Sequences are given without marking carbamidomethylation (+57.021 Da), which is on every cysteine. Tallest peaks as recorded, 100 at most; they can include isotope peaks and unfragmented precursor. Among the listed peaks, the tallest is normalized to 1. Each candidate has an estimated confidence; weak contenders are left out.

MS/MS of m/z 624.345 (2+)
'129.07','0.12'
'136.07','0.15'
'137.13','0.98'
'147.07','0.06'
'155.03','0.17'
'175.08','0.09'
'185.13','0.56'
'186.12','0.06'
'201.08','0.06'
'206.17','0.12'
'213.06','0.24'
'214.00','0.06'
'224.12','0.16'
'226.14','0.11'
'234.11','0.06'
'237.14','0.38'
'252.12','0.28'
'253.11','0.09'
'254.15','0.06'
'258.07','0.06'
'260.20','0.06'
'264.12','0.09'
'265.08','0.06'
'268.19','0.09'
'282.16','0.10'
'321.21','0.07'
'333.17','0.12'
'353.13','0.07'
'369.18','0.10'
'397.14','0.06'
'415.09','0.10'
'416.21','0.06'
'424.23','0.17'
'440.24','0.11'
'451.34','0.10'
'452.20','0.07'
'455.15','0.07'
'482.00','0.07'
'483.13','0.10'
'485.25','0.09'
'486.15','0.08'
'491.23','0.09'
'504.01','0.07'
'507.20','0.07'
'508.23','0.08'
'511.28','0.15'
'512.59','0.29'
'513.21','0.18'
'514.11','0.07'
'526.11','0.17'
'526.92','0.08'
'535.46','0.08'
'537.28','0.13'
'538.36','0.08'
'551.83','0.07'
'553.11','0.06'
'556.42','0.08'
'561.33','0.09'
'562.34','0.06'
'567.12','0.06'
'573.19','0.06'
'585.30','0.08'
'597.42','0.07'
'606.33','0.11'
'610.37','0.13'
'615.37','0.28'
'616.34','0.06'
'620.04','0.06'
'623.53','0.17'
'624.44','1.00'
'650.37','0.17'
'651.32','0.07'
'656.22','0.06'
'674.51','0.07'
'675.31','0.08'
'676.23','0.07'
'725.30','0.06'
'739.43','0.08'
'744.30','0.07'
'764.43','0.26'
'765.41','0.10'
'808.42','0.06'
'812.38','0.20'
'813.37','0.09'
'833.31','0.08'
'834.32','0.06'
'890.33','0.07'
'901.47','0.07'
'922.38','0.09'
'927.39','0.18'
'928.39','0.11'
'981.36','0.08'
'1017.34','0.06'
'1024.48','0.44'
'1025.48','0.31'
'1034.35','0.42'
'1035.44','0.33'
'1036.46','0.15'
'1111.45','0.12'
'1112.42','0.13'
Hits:
1. K(+8)SPDSDVAATLK(+8) (very high, 99%)
Elemental formula: C40[13C]12H90N10[15N]4O20; Explained intensity: 29%; Bond coverage: 11 of 11; Species: Homo sapiens; Observed mass: 1246.675 Da; Stretches of unproven order: none
Peak identities:
- y1-H2O, 137.13
- y1, 155.03
- b2-H2O, 206.17
- b2, 224.12
- y2, 268.19
- b3, 321.21
- y3, 369.18
- y4, 440.24
- y5, 511.28
- y11++, 556.42
- y6, 610.37
- p-H2O++, 615.37
- y7, 725.30
- b8, 808.42
- y8, 812.38
- y8 13C, 813.37
- y9, 927.39
- y9 13C, 928.39
- y10, 1024.48
- y10 13C, 1025.48
- y11, 1111.45

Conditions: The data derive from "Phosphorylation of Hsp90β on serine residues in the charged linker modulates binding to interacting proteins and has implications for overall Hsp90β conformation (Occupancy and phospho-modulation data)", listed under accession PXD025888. This sample is of Homo sapiens origin. MS used: Orbitrap Fusion. Fragment tolerance: 0.5 m/z.